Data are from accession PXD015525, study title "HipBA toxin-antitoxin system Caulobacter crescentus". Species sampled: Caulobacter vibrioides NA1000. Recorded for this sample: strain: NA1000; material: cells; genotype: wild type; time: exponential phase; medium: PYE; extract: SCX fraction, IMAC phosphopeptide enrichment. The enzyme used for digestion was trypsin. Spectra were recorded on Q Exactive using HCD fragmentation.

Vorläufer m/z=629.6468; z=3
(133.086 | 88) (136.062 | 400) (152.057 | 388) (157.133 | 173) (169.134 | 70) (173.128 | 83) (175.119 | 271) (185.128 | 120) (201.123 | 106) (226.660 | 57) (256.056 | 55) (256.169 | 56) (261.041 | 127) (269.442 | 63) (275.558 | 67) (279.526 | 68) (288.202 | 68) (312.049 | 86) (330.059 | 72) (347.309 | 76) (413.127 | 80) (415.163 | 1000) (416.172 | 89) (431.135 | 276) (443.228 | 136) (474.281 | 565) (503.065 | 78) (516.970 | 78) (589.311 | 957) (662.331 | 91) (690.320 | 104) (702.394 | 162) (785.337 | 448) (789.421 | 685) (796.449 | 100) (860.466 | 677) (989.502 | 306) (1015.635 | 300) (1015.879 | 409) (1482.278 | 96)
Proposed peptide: ALAENNGDIEASIDWLR (prob. 0.99)
Modified residues: none
Calculated monoisotopic mass: 1885.9170 Da
Mass error: +0.8 ppm
Bond coverage: 11 of 16
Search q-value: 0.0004
Measured neutral mass: 1885.919 Da
Residues the ladder does not order: A1-L2, E4-D8
Labelled peaks:
m/z 157.133: a2
m/z 173.128: internal SI-CO
m/z 175.119: y1
m/z 185.128: b2
m/z 201.123: internal SI
m/z 256.169: b3
m/z 288.202: y2
m/z 474.281: y3
m/z 589.311: y4
m/z 702.394: y5
m/z 785.337: b8
m/z 789.421: y6
m/z 860.466: y7
m/z 989.502: y8